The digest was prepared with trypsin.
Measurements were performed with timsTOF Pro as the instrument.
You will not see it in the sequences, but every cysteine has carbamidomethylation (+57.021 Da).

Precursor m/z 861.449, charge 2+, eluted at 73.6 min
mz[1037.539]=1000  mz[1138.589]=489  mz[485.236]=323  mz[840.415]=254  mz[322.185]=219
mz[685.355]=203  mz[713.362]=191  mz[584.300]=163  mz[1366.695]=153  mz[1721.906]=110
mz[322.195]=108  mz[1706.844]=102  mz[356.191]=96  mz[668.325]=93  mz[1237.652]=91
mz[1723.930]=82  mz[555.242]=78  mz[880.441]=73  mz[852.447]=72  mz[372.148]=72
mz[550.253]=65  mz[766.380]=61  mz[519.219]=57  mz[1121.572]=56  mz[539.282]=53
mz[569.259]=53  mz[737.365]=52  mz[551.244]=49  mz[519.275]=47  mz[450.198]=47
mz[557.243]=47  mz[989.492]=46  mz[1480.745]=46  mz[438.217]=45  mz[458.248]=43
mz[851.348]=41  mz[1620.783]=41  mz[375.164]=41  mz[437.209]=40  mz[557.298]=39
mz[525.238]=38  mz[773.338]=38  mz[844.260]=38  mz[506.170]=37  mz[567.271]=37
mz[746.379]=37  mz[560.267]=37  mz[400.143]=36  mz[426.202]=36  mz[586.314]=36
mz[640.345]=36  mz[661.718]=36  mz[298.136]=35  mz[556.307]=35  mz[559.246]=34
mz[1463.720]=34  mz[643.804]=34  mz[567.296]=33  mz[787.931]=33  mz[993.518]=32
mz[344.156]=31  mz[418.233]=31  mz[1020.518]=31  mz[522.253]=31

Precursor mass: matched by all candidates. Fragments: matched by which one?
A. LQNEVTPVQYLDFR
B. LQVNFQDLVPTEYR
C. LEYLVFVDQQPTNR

Option A. Matched b and y ions stand at 13 for A, 1 for B and 1 for C.

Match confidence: 0.99
Peak assignments:
| m/z | ion |
|---|---|
| 322.185 | y2+ |
| 437.209 | y3+ |
| 713.362 | y5+ |
| 1037.539 | y8+ |
| 519.275 | y8++ |
| 1138.589 | y9+ |
| 1237.652 | y10+ |
| 1366.695 | y11+ |
| 1480.745 | y12+ |
| 356.191 | b3+ |
| 485.236 | b4+ |
| 584.300 | b5+ |
| 685.355 | b6+ |
| 1020.518 | y8-NH3+ |
| 1121.572 | y9-NH3+ |
| 1463.720 | y12-NH3+ |
| 567.271 | b5-NH3+ |
| 668.325 | b6-NH3+ |
| 556.307 | a5+ |
| 852.447 | parent-H2O++ |
| 372.148 | int. QNE |